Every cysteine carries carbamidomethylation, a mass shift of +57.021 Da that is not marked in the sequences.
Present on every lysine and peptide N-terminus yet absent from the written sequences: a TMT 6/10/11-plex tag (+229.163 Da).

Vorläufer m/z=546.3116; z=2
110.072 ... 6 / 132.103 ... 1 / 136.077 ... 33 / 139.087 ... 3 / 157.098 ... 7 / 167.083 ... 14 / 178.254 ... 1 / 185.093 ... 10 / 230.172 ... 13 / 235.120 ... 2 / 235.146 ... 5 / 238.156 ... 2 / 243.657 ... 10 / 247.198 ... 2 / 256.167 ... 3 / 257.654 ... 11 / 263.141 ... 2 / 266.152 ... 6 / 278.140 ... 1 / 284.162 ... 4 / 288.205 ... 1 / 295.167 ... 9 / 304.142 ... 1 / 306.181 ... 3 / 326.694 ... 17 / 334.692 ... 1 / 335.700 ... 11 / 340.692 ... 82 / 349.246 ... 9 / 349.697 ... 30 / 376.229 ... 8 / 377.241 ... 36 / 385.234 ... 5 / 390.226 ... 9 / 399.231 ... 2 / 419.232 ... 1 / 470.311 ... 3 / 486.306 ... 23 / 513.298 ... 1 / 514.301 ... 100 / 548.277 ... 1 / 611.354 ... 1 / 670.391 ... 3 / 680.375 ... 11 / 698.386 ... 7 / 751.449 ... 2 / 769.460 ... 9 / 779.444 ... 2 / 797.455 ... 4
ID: FHPSVYL
Confidence in the match: high, 98%
Molecular formula: C51[13C]4H79N10[15N]O12
Mass error: +6.6 ppm
Taxon: Desulfitobacterium hafniense
Neutral mass: 1090.609 Da
Order not shown by the fragments: none
Peak annotations: {"H immonium": 110.072, "y1": 132.103, "Y immonium": 136.077, "int(PS-CO)": 157.098, "int(PS-H2O)": 167.083, "int(PS)": 185.093, "cleaved tag": 230.172, "int(HP)": 235.120, "int(VY-CO)": 235.146, "int(VY)": 263.141, "int(PSV-H2O)": 266.152, "int(PSV)": 284.162, "y2": 295.167, "b4-H2O 2+": 340.692, "a1": 349.246, "b4 2+": 349.697, "b1": 377.241, "b5-H2O 2+": 390.226, "b5 2+": 399.231, "a2": 486.306, "b2": 514.301, "b3": 611.354, "a4": 670.391, "b4-H2O": 680.375, "b4": 698.386, "a5": 769.460, "b5-H2O": 779.444, "b5": 797.455}

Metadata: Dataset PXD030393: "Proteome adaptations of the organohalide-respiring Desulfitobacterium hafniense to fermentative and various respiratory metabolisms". The sample analysed here came from Desulfitobacterium hafniense DCB-2. Sample conditions: strain: DCB-2; material: cells; extract: OFF-Gel peptide fraction; fraction: 09. The enzyme used for digestion was trypsin. The peptide ions were fragmented by HCD; the mass spectrometer was Orbitrap Fusion Lumos.